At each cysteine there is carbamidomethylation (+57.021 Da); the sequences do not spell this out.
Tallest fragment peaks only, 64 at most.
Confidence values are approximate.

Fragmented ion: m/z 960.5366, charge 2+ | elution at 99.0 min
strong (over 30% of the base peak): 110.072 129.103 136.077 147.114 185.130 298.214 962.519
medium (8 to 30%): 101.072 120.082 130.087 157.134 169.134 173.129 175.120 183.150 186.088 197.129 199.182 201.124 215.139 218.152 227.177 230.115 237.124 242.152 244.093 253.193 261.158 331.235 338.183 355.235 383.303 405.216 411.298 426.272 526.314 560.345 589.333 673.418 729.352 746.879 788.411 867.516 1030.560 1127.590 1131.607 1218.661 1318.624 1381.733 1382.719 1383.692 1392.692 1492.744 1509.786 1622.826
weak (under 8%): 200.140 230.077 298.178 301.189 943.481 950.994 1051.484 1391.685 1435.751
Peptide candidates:
1) IAIIQYSTYGHITQLAK | 99%
Theoretical neutral mass: 1919.0516 Da | Precursor mass error: +3.6 ppm | Intensity explained: 63% | Bond coverage: 13 of 16 | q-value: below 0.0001 | Neutral mass: 1919.059 Da
Assigned peaks:
101.072 → imm Q
110.072 → imm H
129.103 → y1-H2O
130.087 → y1-NH3
136.077 → imm Y
147.114 → y1
157.134 → a2
185.130 → b2
197.129 → internal-IT-H2O
199.182 → internal-II-CO
200.140 → y2-H2O
201.124 → y2-NH3
215.139 → internal-IT
218.152 → y2
227.177 → internal-II
230.115 → internal-TQ
242.152 → internal-IQ
298.214 → b3
331.235 → y3
355.235 → internal-IIQ
383.303 → a4
405.216 → internal-IQY
411.298 → b4
426.272 → internal-AIIQ
560.345 → y5
673.418 → y6
746.879 → y13-NH3++
867.516 → y8
1030.560 → y9
1131.607 → y10
1218.661 → y11
1381.733 → y12
1492.744 → y13-NH3
1509.786 → y13
1622.826 → y14

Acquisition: The specimen is from Candida albicans. Experimental condition: material: isolated mitochondria; extract: FASP trypsin digest. The proteins underwent trypsin digestion. Acquisition details: instrument LTQ Orbitrap Elite, fragmentation HCD.